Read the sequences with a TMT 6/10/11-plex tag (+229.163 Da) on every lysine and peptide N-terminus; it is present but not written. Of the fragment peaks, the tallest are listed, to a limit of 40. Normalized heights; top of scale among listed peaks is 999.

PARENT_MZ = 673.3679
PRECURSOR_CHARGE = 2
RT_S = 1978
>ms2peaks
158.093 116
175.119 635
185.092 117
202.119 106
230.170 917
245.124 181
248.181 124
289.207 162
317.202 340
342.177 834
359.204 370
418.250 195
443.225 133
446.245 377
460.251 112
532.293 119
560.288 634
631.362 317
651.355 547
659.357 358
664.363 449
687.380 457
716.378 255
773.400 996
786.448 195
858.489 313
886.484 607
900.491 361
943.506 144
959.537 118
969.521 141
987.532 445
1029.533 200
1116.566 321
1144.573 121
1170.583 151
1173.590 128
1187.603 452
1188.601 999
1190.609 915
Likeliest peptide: SENVGGLTPSR (prob. 99%)
Modifications: only the fixed ones
Chemical formula: C53[13C]4H97N16[15N]O20
Calculated monoisotopic mass: 1344.7200 Da
Matched intensity: 72%
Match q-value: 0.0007
Taxon: Drosophila melanogaster
Neutral mass: 1344.721 Da
Order taken from the database: P9-S10
What each peak is:
773.400,b6
230.170,whole tag
342.177,y3-NH3
175.119,y1
560.288,b3
886.484,b7
687.380,y7
664.363,p-H2O(2+)
987.532,b8
446.245,b2
359.204,y3
900.491,y9
659.357,b4
317.202,b1
631.362,a4
858.489,a7
716.378,b5
1029.533,y10
418.250,a2
786.448,y8
245.124,y2-NH3
289.207,a1
969.521,b8-H2O
443.225,y4-NH3
532.293,a3
959.537,a8
185.092,int. PS
158.093,y1-NH3
460.251,y4

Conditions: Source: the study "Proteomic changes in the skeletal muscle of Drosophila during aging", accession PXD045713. Species: Drosophila melanogaster. The sample: run type: fraction series; strain: w1118; material: thorax (skeletal muscle), male; mixed conditions: age 1 week and 8 weeks; fraction: 7. The protease here was trypsin. The instrument in this experiment was Orbitrap Fusion; ions were fragmented by HCD.